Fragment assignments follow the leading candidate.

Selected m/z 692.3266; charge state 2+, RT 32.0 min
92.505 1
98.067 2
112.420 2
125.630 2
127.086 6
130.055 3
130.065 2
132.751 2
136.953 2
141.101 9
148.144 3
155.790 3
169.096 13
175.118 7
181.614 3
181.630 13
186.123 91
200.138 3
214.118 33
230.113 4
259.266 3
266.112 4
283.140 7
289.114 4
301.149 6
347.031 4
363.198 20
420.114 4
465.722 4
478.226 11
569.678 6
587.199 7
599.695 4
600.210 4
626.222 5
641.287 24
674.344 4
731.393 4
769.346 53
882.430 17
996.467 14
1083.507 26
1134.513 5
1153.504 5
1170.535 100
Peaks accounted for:
  175.118 y1
  363.198 y3
  478.226 y4
  641.287 y5
  769.346 y6
  882.430 y7
  996.467 y8
  1083.507 y9
  1170.535 y10
  214.118 b2
  301.149 b3
  1153.504 y10-NH3
  283.140 b3-H2O
  186.123 a2
  289.114 int(SSN)
Ranking:
* NVSSNIQYDSTR - 99%
Calculated mass: 1382.6426 Da
Error: -2.9 ppm
Explained intensity: 76%
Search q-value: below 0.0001

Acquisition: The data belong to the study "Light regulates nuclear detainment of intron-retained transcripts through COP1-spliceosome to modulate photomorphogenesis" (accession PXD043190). Source species: Arabidopsis thaliana. Sample details: genotype: DCS2 overexpression (YFP tag); treatment: immunoprecipitation bait DCS2 (YFP tag). The protease here was trypsin. MS2 spectra: HCD, acquired on Orbitrap Fusion.